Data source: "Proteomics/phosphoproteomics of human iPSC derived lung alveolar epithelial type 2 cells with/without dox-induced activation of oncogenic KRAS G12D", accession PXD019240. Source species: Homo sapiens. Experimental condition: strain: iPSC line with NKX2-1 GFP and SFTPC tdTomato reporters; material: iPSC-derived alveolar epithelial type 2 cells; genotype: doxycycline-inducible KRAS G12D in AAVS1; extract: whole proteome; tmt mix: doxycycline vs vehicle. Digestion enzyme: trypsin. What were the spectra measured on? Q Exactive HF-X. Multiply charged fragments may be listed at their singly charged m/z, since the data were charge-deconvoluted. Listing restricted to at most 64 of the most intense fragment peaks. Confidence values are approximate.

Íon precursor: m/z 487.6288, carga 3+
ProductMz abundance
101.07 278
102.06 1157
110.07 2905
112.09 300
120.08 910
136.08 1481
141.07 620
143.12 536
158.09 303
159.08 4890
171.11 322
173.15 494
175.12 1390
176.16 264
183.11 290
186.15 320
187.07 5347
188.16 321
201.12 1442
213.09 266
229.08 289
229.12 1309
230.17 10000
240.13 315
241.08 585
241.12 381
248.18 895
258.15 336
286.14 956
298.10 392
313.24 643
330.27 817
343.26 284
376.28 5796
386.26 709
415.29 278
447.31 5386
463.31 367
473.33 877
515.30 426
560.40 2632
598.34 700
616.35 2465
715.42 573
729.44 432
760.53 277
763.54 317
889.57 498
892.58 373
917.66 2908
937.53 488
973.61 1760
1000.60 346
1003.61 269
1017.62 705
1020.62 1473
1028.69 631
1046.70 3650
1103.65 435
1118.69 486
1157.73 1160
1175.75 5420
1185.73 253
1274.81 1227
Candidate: DAVEEK[TMT6plex]LAK[TMT6plex], probability 99%
Mods: a TMT 6/10/11-plex tag on K6 and a TMT 6/10/11-plex tag on K9 | Calculated monoisotopic mass: 1459.8652 Da | Precursor mass error: -0.4 ppm | Matched intensity: 70% | Protein match: Unconventional myosin-Vc (MYO5C, Q9NQX4) | Measured neutral mass: 1459.865 Da | Residues whose order the peaks leave open: D1-A2
Interpreted peaks: 102.06: Imm-E | 143.12: int(AV-28) | 159.08: a2 | 171.11: int(AV) | 187.07: b2 | 201.12: int(VE-28) | 229.12: int(VE) | 230.17: cleaved tag | 258.15: a3 | 286.14: b3 | 376.28: y1 | 447.31: y2 | 560.40: y3 | 598.34: int(EEK[TMT6plex]-18) | 616.35: int(EEK[TMT6plex]) | 715.42: int(VEEK[TMT6plex]) | 729.44: int(EEK[TMT6plex]L) | 917.66: y4 | 1028.69: y5-18 | 1046.70: y5 | 1157.73: y6-18 | 1175.75: y6 | 1274.81: y7